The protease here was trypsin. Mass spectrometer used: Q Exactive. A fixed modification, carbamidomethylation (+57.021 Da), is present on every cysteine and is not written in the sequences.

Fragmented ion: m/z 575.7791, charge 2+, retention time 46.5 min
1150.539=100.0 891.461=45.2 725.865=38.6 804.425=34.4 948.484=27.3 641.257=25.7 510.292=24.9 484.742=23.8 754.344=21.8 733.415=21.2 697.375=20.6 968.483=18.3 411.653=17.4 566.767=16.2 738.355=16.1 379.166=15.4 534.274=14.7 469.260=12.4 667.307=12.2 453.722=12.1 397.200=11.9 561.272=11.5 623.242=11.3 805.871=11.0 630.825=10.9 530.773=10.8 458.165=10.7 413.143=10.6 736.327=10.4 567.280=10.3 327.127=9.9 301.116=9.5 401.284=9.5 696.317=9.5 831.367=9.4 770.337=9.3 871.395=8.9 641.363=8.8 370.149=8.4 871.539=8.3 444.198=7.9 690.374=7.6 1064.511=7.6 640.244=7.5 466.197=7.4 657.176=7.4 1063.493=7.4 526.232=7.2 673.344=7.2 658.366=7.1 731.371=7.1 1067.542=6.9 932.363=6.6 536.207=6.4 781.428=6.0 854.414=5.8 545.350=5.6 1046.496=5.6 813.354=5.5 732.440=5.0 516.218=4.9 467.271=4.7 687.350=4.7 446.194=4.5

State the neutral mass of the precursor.
It is 1149.544 Da, since (m/z − 1.00728) × 2 gives that value.

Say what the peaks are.
y4 (510.292); parent-H2O++ (566.767); b6-H2O (623.242); b6 (641.257); b7-H2O (736.327); b7 (754.344); y6 (804.425); y7 (891.461); y8 (948.484); parent (1150.539)

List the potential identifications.
SDGSFFLYSK, high

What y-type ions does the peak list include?
y4, y6, y7 and y8.

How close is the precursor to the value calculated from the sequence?
With a calculated m/z of 575.7744, the error comes to +8.2 ppm.